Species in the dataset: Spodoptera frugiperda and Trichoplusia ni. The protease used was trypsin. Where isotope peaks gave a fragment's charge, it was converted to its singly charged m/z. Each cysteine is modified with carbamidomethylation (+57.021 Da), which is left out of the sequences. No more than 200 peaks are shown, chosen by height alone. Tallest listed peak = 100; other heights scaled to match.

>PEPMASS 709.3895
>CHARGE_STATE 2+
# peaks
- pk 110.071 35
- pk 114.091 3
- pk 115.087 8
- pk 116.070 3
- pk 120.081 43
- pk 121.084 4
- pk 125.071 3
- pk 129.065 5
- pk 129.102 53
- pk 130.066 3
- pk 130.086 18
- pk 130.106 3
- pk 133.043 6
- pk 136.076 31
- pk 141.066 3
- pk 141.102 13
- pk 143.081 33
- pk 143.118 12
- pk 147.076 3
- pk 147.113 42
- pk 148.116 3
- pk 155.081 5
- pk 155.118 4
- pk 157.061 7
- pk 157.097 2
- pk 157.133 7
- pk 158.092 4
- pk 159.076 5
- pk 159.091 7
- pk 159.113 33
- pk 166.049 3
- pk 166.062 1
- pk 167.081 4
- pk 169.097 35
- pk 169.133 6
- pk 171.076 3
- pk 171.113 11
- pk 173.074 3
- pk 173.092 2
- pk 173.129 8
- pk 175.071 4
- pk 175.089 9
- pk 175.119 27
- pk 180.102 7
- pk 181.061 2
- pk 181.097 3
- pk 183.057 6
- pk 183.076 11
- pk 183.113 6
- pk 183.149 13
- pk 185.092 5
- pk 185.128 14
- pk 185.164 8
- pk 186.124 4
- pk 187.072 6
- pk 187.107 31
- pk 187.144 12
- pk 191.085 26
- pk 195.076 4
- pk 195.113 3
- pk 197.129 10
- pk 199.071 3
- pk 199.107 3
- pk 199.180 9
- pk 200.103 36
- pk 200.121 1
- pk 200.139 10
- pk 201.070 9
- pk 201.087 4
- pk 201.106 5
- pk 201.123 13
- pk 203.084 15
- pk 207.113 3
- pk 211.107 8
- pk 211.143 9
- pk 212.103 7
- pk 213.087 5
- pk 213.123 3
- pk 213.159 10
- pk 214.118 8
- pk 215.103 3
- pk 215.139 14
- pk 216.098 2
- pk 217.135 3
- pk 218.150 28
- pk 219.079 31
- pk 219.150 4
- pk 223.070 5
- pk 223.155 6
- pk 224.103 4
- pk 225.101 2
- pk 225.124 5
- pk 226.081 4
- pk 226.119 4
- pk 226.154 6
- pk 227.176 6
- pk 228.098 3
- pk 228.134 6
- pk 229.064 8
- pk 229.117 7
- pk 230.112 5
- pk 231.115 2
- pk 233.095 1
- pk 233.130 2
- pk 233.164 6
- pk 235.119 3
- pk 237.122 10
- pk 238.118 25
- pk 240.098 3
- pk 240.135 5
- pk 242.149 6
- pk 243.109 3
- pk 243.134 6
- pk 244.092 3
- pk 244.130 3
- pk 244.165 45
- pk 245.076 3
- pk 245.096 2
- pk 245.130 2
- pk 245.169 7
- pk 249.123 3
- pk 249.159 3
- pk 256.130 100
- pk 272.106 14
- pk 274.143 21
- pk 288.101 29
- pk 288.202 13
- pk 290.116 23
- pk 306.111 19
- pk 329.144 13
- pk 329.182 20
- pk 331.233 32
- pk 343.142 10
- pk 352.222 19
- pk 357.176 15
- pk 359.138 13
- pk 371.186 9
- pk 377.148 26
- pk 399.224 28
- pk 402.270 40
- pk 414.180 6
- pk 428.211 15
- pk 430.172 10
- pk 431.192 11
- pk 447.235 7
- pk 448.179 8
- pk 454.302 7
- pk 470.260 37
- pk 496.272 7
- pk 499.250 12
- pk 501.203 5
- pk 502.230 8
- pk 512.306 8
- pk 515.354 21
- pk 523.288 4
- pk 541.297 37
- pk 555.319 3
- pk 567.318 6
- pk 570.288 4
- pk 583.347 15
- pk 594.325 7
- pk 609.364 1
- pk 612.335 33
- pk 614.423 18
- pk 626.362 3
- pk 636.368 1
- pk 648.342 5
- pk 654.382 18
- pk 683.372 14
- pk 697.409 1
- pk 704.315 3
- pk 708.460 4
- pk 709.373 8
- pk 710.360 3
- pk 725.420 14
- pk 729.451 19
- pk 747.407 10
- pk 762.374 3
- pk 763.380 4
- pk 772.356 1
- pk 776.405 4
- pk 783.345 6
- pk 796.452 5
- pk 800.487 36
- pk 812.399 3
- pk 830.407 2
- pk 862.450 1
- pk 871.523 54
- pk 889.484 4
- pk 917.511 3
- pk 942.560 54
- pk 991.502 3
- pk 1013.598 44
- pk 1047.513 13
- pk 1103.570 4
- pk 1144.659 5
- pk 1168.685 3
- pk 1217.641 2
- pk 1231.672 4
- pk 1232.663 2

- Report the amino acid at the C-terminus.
  K, lysine.

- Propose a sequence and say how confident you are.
  #1 VSSMAAAADVLALAK - 0.99

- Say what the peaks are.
  b3-H2O (256.130) | y10 (942.560) | y9 (871.523) | y1-H2O (129.102) | y11 (1013.598) | y1 (147.113) | y4 (402.270) | y8 (800.487) | b2-H2O (169.097) | a2 (159.113) | y3 (331.233) | b2 (187.107) | int(SSM-H2O) (288.101) | int(ADVL) (399.224) | y2 (218.150) | int(SSMA) (377.148) | int(SMA) (290.116) | y5 (515.354) | int(SSM) (306.111) | y7 (729.451) | y1-NH3 (130.086) | y6 (614.423) | int(AADV) (357.176) | int(SMA-H2O) (272.106) | int(AAAD) (329.144) | y2-NH3 (201.123) | y2-H2O (200.139) | int(AAA) (214.118) | y13 (1231.672) | y1-H2O isotope (130.106) | y1 isotope (148.116)

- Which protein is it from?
  Cytochrome b-c1 complex subunit Rieske, mitochondrial (LOC118273531, A0A650AV40, Spodoptera frugiperda), residues 134 to 148 (other genes whose proteins hold it: 2).

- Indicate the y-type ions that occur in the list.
  y1, y2, y3, y4, y5, y6, y7, y8, y9, y10, y11 and y13.